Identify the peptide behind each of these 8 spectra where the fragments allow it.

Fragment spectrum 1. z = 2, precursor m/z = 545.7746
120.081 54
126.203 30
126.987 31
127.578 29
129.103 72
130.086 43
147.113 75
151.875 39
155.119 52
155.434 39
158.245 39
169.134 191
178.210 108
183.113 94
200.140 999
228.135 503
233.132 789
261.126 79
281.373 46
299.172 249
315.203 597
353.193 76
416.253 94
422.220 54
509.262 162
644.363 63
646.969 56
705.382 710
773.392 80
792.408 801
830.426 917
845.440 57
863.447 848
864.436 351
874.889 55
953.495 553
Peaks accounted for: 200.140 [y2-H2O] | 830.426 [y8] | 233.132 [a2] | 315.203 [y3] | 416.253 [y4] | 773.392 [y7] | 261.126 [b2] | 147.113 [y1] | 129.103 [y1-H2O] | 644.363 [y6] | 130.086 [y1-NH3]
Proposed sequence: M(ox)IGEEVTPAK
Probability correct: 99%
Alternative assignments: none
Explained intensity: 42%

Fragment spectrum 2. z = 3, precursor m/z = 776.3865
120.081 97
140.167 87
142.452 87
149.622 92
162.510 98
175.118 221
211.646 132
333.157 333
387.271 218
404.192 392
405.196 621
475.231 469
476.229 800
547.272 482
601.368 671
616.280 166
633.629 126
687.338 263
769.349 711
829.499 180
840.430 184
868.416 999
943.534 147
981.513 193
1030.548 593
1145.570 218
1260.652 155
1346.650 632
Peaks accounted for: 868.416 [b9] | 769.349 [b8] | 601.368 [y5] | 1346.650 [y12] | 1030.548 [y9] | 175.118 [y1] | 1145.570 [y10] | 387.271 [y3] | 981.513 [b10] | 943.534 [y8]
Proposed sequence: HIEGSSTGVLSNDSDNIVDLVR
Probability correct: 90%
Alternative assignments: none
Explained intensity: 49%

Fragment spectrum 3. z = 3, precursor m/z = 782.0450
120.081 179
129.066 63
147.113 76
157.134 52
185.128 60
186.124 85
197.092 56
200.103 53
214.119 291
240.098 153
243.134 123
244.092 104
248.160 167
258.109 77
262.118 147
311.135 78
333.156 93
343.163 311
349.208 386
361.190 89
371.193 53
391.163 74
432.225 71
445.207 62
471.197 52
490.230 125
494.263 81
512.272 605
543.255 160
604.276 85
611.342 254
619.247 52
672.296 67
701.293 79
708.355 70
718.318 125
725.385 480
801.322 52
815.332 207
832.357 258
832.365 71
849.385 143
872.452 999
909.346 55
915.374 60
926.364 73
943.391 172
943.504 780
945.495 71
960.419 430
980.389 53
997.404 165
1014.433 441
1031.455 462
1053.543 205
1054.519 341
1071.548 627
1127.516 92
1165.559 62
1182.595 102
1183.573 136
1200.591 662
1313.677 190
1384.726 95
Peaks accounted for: 872.452 [y7] | 1200.591 [y10] | 1071.548 [y9] | 512.272 [y4] | 725.385 [y6] | 1031.455 [b9] | 1014.433 [b9-NH3] | 960.419 [b8] | 349.208 [y3] | 1054.519 [y9-NH3] | 343.163 [b3] | 214.119 [b2] | 832.357 [b7] | 611.342 [y5] | 815.332 [b7-NH3] | 1053.543 [y9-H2O] | 1313.677 [y11] | 120.081 [imm(F)] | 943.391 [b8-NH3] | 248.160 [y2] | 240.098 [int EQ-H2O] | 262.118 [int FN] | 1183.573 [y10-NH3] | 718.318 [b6] | 490.230 [b4] | 243.134 [int LE] | 244.092 [int NE] | 333.156 [int AFN] | 1127.516 [b10-NH3] | 361.190 [int FNV] | 186.124 [a2] | 604.276 [b5] | 494.263 [y4-H2O] | 701.293 [b6-NH3] | 258.109 [int EQ] | 147.113 [y1] | 391.163 [int NEF] | 432.225 [int AFNV] | 708.355 [y6-NH3] | 185.128 [int AL] | 197.092 [b2-NH3] | 371.193 [int LEQ] | 200.103 [int QA] | 471.197 [int NNNQ] | 157.134 [int AL-CO]
Proposed sequence: VNEFNNNQALEQAFNVYTTK
Probability correct: 99%
Alternative assignments: none
Explained intensity: 81%

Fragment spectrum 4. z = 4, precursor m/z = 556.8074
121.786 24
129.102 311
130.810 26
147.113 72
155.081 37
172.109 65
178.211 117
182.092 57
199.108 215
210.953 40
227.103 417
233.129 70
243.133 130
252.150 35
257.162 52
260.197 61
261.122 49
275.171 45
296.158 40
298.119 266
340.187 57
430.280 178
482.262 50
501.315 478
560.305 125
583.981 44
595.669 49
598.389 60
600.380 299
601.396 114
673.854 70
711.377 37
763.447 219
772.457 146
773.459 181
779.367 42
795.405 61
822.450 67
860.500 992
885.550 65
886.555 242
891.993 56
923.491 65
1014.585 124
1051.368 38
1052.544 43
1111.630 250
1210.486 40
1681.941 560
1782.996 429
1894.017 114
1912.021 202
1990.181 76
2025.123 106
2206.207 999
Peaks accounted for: 860.500 [y8] | 1681.941 [y15] | 501.315 [y5] | 1782.996 [y16] | 227.103 [int PE] | 600.380 [y6] | 763.447 [y7] | 199.108 [int TP] | 1912.021 [y17] | 430.280 [y4] | 243.133 [int LE] | 1894.017 [y17-H2O] | 2025.123 [y18] | 673.854 [b12-H2O^2] | 233.129 [int PY-CO] | 172.109 [a2] | 182.092 [b2-H2O] | 891.993 [y16^2] | 257.162 [y2-NH3] | 261.122 [int PY] | 296.158 [b3-NH3]
Proposed sequence: QALETPDRPEVKPYVAGVVR
Probability correct: 90%
Alternative assignments: none
Explained intensity: 55%

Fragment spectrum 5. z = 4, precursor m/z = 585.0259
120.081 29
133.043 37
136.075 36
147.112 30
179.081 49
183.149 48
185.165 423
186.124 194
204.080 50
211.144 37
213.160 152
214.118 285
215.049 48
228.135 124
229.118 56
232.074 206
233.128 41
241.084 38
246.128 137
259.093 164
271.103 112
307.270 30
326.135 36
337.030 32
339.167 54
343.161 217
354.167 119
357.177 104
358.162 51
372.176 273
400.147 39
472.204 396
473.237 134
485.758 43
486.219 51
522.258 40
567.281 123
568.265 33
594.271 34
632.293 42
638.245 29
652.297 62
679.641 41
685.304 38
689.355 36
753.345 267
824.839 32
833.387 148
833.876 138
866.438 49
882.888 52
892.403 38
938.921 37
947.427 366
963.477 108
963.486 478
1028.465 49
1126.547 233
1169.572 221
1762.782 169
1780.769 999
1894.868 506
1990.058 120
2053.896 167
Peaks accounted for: 1780.769 [y15] | 185.165 [a2] | 947.427 [y16^2] | 1762.782 [y15-H2O] | 2053.896 [y17] | 213.160 [b2] | 833.387 [y14^2] | 271.103 [y2] | 400.147 [y3] | 685.304 [y17^3] | 938.921 [y16-NH3^2] | 133.043 [imm(C(cam))] | 594.271 [y15^3] | 638.245 [y5]
Proposed sequence: IVAC(cam)IDSLRPESEQTTHEHD
Probability correct: 90%
Alternative assignments: none
Explained intensity: 32%

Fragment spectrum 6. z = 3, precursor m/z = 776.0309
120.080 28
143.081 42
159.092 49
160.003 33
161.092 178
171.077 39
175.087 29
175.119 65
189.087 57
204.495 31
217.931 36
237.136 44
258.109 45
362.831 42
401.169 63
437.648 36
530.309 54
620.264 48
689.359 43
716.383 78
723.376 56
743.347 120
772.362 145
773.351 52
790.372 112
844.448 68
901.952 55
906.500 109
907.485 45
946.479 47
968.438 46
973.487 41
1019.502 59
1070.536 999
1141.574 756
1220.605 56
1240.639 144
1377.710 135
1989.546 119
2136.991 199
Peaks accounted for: 1070.536 [y9] | 1141.574 [y10] | 161.092 [a2] | 1240.639 [y11] | 1377.710 [y12] | 716.383 [y6] | 844.448 [y7] | 175.119 [y1] | 189.087 [b2] | 901.952 [y15-NH3^2] | 530.309 [y5] | 159.092 [imm(W)] | 620.264 [b11-NH3^2] | 258.109 [b3-H2O] | 237.136 [int HV] | 689.359 [y12^2] | 973.487 [y8] | 171.077 [b2-H2O]
Proposed sequence: TSSC(cam)AQWQHVAPEQWAQGVR
Probability correct: 99%
Alternative assignments: none
Explained intensity: 66%

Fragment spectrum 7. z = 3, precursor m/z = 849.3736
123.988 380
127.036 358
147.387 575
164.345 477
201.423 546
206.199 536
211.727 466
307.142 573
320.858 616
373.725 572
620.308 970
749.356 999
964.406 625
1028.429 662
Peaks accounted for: 749.356 [y6] | 620.308 [y5] | 307.142 [y2]
Proposed sequence: TC(cam)SLTELSDNTC(cam)SSQLEAELC(cam)K
Probability correct: 60%
Alternative assignments: none

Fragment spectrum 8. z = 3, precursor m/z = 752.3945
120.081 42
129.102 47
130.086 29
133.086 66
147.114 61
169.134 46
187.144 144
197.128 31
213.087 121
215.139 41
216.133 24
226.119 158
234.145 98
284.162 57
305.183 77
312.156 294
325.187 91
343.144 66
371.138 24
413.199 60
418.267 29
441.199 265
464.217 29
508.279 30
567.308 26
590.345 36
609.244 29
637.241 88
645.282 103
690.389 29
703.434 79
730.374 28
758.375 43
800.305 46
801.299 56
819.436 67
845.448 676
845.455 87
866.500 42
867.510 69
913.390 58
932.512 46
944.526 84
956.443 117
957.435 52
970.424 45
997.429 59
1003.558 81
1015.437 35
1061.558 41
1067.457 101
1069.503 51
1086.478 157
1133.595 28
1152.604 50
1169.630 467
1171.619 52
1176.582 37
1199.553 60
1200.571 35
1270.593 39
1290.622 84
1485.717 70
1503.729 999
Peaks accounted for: 312.156 [y5^2] | 147.114 [y1] | 129.102 [y1-H2O] | 120.081 [imm(F)] | 130.086 [y1-NH3] | 730.374 [b7] | 1133.595 [b11] | 567.308 [b11^2]
Proposed sequence: VVFNAAQKTSSGKSLNSLM(ox)EK
Probability correct: 60%
Alternative assignments: none

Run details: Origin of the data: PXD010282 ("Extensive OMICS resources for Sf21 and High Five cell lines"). The study's record names Spodoptera frugiperda and Trichoplusia ni. Enzymatic digestion was performed using trypsin. Peaks come from MaxQuant's processed lists, in which most multiply charged fragments are given as 1+.